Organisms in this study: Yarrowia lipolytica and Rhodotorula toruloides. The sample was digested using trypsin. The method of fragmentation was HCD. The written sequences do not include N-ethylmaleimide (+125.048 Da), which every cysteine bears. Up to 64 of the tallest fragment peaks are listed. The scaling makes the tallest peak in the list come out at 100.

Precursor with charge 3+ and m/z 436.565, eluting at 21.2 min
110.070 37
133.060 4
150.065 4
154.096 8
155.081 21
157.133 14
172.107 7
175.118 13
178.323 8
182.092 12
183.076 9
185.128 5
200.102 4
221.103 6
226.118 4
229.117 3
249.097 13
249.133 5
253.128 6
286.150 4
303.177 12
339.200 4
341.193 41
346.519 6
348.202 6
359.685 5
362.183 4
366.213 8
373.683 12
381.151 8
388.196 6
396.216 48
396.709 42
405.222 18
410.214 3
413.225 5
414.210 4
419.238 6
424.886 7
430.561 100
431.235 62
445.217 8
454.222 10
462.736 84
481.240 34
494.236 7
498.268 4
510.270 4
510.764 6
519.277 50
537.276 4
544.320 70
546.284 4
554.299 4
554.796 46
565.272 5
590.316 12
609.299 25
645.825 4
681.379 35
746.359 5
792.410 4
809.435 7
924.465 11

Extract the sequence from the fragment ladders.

A neutral mass of 1306.673 Da follows from the precursor at m/z 436.565 with charge 3+.

y ions, from the C-terminus, starting at water plus a proton (19.018):
y1 175.118: +156.100 = R
y2 303.177: +128.059 = Q
y3 431.235: +128.058 = Q
y4 544.320: +113.085 = L/I
y5 681.379: +137.059 = H
y6 809.435: +128.056 = Q
y7 924.465: +115.030 = D
Mass difference, last y ion to MH+: 383.22 = an open gap

Reading, N- to C-terminus: <gap 383.22>DQHLQQR (unresolved stretches are given as masses). L stands for leucine or isoleucine, which have the same mass.

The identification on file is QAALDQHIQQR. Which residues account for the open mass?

383.22 = QAAL (calculated 383.217)
Total: 1306.674 Da calculated, 1306.673 Da from the precursor.

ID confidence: very strong, 99%
Peak annotations: 110.070 imm. H, 157.133 internal AL-CO, 172.107 a(2), 175.118 y(1), 182.092 b(2)-H2O, 183.076 b(2)-NH3, 185.128 internal AL, 200.102 b(2), 229.117 internal LD, 253.128 b(3)-H2O, 286.150 y(2)-NH3, 303.177 y(2), 341.193 y(5)++, 346.519 y(8)+++, 366.213 b(4)-H2O, 373.683 b(7)-H2O++, 381.151 internal DQH, 396.709 y(6)-NH3++, 405.222 y(6)++, 413.225 y(3)-H2O, 414.210 y(3)-NH3, 430.561 precursor-H2O+++, 431.235 y(3), 454.222 y(7)-NH3++, 462.736 y(7)++, 481.240 b(5)-H2O, 494.236 internal LDQH, 510.270 y(8)-H2O++, 510.764 y(8)-NH3++, 519.277 y(8)++, 544.320 y(4), 546.284 y(9)-NH3++, 554.796 y(9)++, 590.316 y(10)++, 609.299 b(6)-H2O, 681.379 y(5), 746.359 b(7)-H2O, 792.410 y(6)-NH3, 809.435 y(6), 924.465 y(7)